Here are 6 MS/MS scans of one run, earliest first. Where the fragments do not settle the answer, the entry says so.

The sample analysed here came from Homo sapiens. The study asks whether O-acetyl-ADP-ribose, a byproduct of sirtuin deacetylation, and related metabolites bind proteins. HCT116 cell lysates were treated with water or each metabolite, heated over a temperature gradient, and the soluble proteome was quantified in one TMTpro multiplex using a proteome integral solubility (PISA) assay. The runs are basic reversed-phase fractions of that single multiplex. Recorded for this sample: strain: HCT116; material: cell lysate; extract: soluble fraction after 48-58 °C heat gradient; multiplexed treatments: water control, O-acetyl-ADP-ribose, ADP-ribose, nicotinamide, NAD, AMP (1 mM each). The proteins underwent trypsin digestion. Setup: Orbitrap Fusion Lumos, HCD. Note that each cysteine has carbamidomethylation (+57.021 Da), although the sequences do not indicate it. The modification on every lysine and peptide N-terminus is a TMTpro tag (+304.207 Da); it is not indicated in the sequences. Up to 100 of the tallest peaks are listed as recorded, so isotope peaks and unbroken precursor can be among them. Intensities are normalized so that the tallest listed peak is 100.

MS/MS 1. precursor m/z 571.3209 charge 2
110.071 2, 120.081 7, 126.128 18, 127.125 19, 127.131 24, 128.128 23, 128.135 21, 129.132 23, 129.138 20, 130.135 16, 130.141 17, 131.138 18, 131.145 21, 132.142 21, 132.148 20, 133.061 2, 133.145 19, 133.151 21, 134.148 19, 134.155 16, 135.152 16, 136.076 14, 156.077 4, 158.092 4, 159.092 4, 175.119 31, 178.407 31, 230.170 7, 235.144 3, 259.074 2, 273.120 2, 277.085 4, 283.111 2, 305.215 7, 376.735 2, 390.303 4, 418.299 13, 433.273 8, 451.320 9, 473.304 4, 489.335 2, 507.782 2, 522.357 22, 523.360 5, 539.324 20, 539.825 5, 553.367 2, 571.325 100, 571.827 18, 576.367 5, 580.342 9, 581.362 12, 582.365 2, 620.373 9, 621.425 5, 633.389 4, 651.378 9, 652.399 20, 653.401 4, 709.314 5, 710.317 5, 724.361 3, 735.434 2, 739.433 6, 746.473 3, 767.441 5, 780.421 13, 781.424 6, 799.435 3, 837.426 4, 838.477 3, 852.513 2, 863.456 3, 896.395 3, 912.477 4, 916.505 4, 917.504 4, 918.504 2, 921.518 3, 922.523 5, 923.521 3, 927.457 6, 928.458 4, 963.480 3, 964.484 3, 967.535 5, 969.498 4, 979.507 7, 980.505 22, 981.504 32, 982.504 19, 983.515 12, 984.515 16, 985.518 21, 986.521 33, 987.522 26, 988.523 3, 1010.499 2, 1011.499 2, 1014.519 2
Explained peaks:
175.119	y1
127.131	reporter ion
129.132	reporter ion
128.128	reporter ion
131.145	reporter ion
133.151	reporter ion
128.135	reporter ion
132.142	reporter ion
132.148	reporter ion
129.138	reporter ion
133.145	reporter ion
134.148	reporter ion
127.125	reporter ion
131.138	reporter ion
126.128	reporter ion
130.141	reporter ion
130.135	reporter ion
135.152	reporter ion
134.155	reporter ion
620.373	b3
120.081	imm F
305.215	tag ion
767.441	b4
158.092	y1-NH3
473.304	b2
838.477	b5
Match: PAFFAER
Conf.: 70%

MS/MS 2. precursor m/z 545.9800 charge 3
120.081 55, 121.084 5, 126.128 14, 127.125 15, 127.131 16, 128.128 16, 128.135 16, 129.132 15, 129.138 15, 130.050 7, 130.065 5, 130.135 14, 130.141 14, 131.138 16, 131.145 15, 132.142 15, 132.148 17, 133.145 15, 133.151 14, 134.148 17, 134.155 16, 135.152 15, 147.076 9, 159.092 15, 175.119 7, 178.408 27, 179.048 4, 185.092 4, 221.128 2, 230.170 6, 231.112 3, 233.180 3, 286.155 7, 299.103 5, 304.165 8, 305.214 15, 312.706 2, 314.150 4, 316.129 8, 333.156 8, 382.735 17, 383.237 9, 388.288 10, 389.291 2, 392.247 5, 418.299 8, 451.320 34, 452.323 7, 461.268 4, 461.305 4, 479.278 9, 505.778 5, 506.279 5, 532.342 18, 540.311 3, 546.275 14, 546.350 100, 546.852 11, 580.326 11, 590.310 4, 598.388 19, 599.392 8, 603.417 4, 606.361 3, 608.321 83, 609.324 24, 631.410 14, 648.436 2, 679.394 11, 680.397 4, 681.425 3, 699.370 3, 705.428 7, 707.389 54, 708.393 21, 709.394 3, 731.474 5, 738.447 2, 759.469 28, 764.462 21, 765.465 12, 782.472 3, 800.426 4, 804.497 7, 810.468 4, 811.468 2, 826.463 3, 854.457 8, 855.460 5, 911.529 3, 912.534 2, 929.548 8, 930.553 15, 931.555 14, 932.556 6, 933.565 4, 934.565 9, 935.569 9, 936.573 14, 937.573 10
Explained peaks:
608.321	b3
120.081	imm F
707.389	b4
451.320	y1
609.324	b3 13C
764.462	y4-H2O
708.393	b4 13C
598.388	y2
382.735	y4-H2O^2
132.148	reporter ion
134.148	reporter ion
134.155	reporter ion
127.131	reporter ion
128.135	reporter ion
128.128	reporter ion
131.138	reporter ion
135.152	reporter ion
129.138	reporter ion
132.142	reporter ion
129.132	reporter ion
131.145	reporter ion
127.125	reporter ion
133.145	reporter ion
305.214	tag ion
133.151	reporter ion
130.141	reporter ion
130.135	reporter ion
126.128	reporter ion
765.465	y4-H2O 13C
679.394	a4
580.326	a3
479.278	b2
383.237	y4-H2O^2 13C
599.392	y2 13C
854.457	b5
929.548	y5
452.323	y1 13C
121.084	imm F 13C
855.460	b5 13C
392.247	b1
185.092	int(T(-h2o)T)
461.268	b2-H2O
590.310	b3-H2O
680.397	a4 13C
681.425	y3-H2O
231.112	int(FT(-h2o))
709.394	b4 13C2
782.472	y4
826.463	a5
911.529	y5-H2O
912.534	y5-H2O 13C
Match: SSEVFT(-h2o)TFK
Conf.: 65%
Other contenders: SSEVFTT(-h2o)FK, probability 25%
The peaks do not settle the modification site.
Protein's organism: Homo sapiens

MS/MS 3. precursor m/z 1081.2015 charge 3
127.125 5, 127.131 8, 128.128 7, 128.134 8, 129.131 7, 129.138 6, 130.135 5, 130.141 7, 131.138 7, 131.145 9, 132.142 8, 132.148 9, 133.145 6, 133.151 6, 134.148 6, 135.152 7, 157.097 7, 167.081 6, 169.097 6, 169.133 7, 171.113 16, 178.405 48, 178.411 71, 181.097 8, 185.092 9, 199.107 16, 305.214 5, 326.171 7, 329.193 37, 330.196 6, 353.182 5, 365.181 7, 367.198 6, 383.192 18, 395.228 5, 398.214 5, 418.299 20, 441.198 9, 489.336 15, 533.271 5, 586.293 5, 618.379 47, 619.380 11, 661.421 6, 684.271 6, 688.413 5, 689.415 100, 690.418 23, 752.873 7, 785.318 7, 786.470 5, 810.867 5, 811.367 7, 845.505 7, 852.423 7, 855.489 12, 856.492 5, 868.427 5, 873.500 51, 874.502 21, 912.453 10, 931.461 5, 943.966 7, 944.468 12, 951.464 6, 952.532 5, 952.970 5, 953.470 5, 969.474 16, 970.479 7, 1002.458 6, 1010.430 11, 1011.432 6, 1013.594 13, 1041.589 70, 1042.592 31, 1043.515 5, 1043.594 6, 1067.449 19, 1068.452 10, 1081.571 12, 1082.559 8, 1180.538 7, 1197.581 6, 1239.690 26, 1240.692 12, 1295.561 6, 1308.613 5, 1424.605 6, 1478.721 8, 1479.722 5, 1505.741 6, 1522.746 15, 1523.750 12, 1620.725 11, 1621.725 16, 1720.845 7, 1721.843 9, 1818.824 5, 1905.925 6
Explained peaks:
689.415	b4
1041.589	b8
873.500	b6
618.379	b3
329.193	y3
1042.592	b8 13C
1239.690	b10
690.418	b4 13C
874.502	b6 13C
418.299	b1
1067.449	y10
383.192	int(PTPS)
199.107	int(PT)
171.113	int(LG)
969.474	y10-H3PO4
1621.725	y15 13C
1522.746	y15-H3PO4
489.336	b2
1013.594	a8
855.489	b6-H2O
1523.750	y15-H3PO4 13C
1240.692	b10 13C
619.380	b3 13C
1620.725	y15
1010.430	y9
1068.452	y10 13C
912.453	y9-H3PO4
185.092	int(PS)
441.198	int(PVED)
132.148	reporter ion
131.145	reporter ion
1721.843	y17-H3PO4 13C
128.134	reporter ion
127.131	reporter ion
181.097	int(PT-H2O)
132.142	reporter ion
135.152	reporter ion
130.141	reporter ion
326.171	int(PVE)
785.318	y7
1720.845	y17-H3PO4
131.138	reporter ion
129.131	reporter ion
970.479	y10-H3PO4 13C
1180.538	y11
811.367	y15^2 13C
157.097	int(PS-CO)
128.128	reporter ion
845.505	a6
684.271	y6
1011.432	y9 13C
367.198	int(PAPT)
133.151	reporter ion
134.148	reporter ion
133.145	reporter ion
1295.561	y12
1043.594	b8 13C2
167.081	int(PS-H2O)
129.138	reporter ion
169.097	int(AP)
1424.605	y13
330.196	y3 13C
661.421	a4
1197.581	y12-H3PO4
130.135	reporter ion
810.867	y15^2
1818.824	y17
127.125	reporter ion
786.470	b5
398.214	y4-H3PO4
856.492	b6-H2O 13C
952.970	y19-H3PO4^2
353.182	int(APSP)
305.214	tag ion
395.228	int(PTPV)
953.470	y19-H3PO4^2 13C
586.293	y6-H3PO4
Match: LAEAPSPAPTPSPTPVEDLGPQTSTS(ph)PGR
Conf.: 98%
Calculated monoisotopic mass: 3240.5876 Da; Mass error: -1.5 ppm; Intensity explained: 79%; Protein's organism: Homo sapiens

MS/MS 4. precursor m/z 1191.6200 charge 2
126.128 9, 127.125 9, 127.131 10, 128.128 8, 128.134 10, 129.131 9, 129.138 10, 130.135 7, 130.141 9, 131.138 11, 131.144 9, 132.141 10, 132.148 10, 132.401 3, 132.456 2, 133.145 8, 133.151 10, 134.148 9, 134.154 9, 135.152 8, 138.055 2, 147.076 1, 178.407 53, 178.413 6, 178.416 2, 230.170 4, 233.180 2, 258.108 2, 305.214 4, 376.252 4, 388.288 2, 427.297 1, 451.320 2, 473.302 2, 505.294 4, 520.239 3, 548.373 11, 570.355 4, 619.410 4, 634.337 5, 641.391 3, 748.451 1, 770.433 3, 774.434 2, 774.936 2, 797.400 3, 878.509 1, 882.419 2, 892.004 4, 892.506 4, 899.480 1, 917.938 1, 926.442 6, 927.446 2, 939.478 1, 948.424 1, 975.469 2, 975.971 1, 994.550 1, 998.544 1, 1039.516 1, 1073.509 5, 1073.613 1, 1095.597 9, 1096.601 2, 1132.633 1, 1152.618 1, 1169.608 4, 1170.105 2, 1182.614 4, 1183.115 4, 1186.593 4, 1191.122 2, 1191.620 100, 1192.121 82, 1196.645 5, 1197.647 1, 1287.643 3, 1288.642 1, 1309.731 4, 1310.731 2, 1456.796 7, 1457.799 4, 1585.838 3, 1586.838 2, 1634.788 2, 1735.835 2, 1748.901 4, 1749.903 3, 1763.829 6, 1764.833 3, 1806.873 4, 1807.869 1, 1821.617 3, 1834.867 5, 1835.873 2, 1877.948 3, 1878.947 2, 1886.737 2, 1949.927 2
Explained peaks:
1191.620	parent^2
1192.121	parent^2 13C
548.373	y2
131.138	reporter ion
127.131	reporter ion
129.138	reporter ion
132.141	reporter ion
128.134	reporter ion
133.151	reporter ion
132.148	reporter ion
1095.597	y7
131.144	reporter ion
134.154	reporter ion
126.128	reporter ion
130.141	reporter ion
129.131	reporter ion
134.148	reporter ion
127.125	reporter ion
135.152	reporter ion
133.145	reporter ion
128.128	reporter ion
130.135	reporter ion
1456.796	y10
926.442	b5
1763.829	b12
634.337	b3
1196.645	y8
1073.509	b6
1834.867	b13
1183.115	parent-H2O^2 13C
376.252	b1
505.294	b2
1748.901	y12
1182.614	parent-H2O^2
1457.799	y10 13C
619.410	y3
305.214	tag ion
1309.731	y9
1186.593	b7
1806.873	a13
1749.903	y12 13C
1585.838	y11
1287.643	b8
1764.833	b12 13C
1877.948	y13
797.400	b4
1634.788	b11
1096.601	y7 13C
451.320	y1
1835.873	b13 13C
1735.835	a12
1586.838	y11 13C
1878.947	y13 13C
927.446	b5 13C
1310.731	y9 13C
939.478	y13^2
1288.642	b8 13C
899.480	y5
998.544	y6
1197.647	y8 13C
1807.869	a13 13C
748.451	y4
Match: AEEYEFLTPVEEAPK + a sodium ion in place of a proton (+21.982 Da) (site open)
Conf.: 90%
Protein's organism: Homo sapiens

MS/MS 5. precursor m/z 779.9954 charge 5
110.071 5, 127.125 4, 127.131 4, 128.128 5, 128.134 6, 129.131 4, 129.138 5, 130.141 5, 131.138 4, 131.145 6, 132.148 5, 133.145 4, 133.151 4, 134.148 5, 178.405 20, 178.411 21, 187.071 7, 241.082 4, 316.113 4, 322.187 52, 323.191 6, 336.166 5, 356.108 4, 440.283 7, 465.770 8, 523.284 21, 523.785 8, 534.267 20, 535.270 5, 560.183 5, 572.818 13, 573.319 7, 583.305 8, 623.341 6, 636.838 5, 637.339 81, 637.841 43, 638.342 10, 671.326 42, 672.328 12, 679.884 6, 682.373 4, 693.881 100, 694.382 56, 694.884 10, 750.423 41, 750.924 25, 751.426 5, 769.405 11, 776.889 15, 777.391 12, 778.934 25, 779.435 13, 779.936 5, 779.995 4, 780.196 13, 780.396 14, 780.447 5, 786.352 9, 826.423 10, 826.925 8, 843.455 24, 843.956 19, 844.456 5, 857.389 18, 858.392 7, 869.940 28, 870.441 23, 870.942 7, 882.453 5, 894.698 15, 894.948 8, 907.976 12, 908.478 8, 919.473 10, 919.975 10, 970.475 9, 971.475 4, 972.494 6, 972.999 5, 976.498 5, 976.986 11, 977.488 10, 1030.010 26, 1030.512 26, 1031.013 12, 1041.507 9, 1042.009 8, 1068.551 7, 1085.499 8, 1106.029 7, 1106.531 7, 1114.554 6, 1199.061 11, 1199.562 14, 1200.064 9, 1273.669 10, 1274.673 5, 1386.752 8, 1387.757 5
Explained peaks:
693.881	b10^2
637.339	b9^2
694.382	b10^2 13C
322.187	y2
637.841	b9^2 13C
750.423	b11^2
1030.010	b16^2
1030.512	b16^2 13C
750.924	b11^2 13C
843.455	b13^2
523.284	b7^2
843.956	b13^2 13C
572.818	b8^2
907.976	b14^2
1031.013	b16^2 13C2
1273.669	b9
638.342	b9^2 13C2
694.884	b10^2 13C2
908.478	b14^2 13C
523.785	b7^2 13C
465.770	b6^2
1386.752	b10
573.319	b8^2 13C
187.071	int(GE)
323.191	y2 13C
972.494	b15^2
131.145	reporter ion
1114.554	b18-NH3^2
128.134	reporter ion
1274.673	b9 13C
128.128	reporter ion
751.426	b11^2 13C2
129.138	reporter ion
134.148	reporter ion
972.999	b15^2 13C
844.456	b13^2 13C2
1387.757	b10 13C
110.071	imm H
130.141	reporter ion
132.148	reporter ion
129.131	reporter ion
127.125	reporter ion
127.131	reporter ion
133.145	reporter ion
133.151	reporter ion
316.113	int(GEE)
131.138	reporter ion
Match: LRPSGDDVELIGEEEDVSVYDIADHPDFRFR via the M+1 peak
Conf.: 90%
Calculated monoisotopic mass: 3893.9033 Da; Intensity explained: 57%; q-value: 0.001; Protein's organism: Homo sapiens

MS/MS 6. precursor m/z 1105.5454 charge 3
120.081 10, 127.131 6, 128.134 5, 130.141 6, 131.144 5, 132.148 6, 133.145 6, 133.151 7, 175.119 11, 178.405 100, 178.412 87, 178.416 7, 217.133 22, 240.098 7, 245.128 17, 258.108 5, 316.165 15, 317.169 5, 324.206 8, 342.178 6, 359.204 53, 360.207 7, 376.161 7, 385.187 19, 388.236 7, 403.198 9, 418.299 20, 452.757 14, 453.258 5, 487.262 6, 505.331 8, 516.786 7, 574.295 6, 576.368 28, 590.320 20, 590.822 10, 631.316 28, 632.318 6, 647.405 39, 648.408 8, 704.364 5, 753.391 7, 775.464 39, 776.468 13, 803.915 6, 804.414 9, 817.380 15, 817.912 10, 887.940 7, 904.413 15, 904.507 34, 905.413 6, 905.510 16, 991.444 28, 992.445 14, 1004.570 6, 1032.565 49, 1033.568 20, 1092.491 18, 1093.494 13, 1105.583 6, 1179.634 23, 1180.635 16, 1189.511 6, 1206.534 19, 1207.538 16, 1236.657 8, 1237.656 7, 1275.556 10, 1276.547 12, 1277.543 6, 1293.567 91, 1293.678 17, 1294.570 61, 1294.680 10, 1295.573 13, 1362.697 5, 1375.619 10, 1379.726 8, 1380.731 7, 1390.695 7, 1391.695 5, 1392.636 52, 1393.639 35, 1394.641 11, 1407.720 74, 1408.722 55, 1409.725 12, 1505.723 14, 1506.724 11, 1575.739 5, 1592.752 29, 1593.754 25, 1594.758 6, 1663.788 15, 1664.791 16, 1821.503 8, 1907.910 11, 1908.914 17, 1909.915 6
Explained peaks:
1293.567	y13
1407.720	b11
1294.570	y13 13C
1408.722	b11 13C
359.204	y3
1392.636	y14
1032.565	b7
647.405	b4
775.464	b5
1393.639	y14 13C
904.507	b6
1592.752	y16
991.444	y10
576.368	b3
631.316	y6
1593.754	y16 13C
1179.634	b8
217.133	int(PF-CO)
418.299	b1
1033.568	b7 13C
1206.534	y12
1092.491	y11
245.128	int(PF)
1908.914	y19 13C
1293.678	b10
1180.635	b8 13C
1664.791	y17 13C
1207.538	y12 13C
905.510	b6 13C
1663.788	y17
316.165	y6^2
817.380	y8
904.413	y9
992.445	y10 13C
1505.723	y15
1093.494	y11 13C
1295.573	y13 13C2
776.468	b5 13C
1409.725	b11 13C2
1276.547	y13-NH3
1506.724	y15 13C
1394.641	y14 13C2
175.119	y1
1907.910	y19
120.081	imm F
1294.680	b10 13C
1275.556	y13-H2O
1375.619	y14-NH3
403.198	int(PFAS)
1236.657	b9
648.408	b4 13C
1379.726	a11
505.331	b2
376.161	int(FGGN)
1237.656	b9 13C
240.098	int(QE-H2O)
133.151	reporter ion
1380.731	a11 13C
1390.695	b11-NH3
360.207	y3 13C
632.318	y6 13C
487.262	y4
1004.570	a7
132.148	reporter ion
127.131	reporter ion
1189.511	y12-NH3
1277.543	y13-NH3 13C
342.178	y3-NH3
574.295	y5
1594.758	y16 13C2
905.413	y9 13C
1909.915	y19 13C2
133.145	reporter ion
130.141	reporter ion
258.108	int(QE)
128.134	reporter ion
131.144	reporter ion
1575.739	y16-NH3
1391.695	b11-NH3 13C
Match: LSAAQEQFGGNPFASLVSNTSSGEGSQPSR
Conf.: 99%
Calculated monoisotopic mass: 3313.6136 Da; Mass error: +0.2 ppm; Intensity explained: 80%; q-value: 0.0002; Protein's organism: Homo sapiens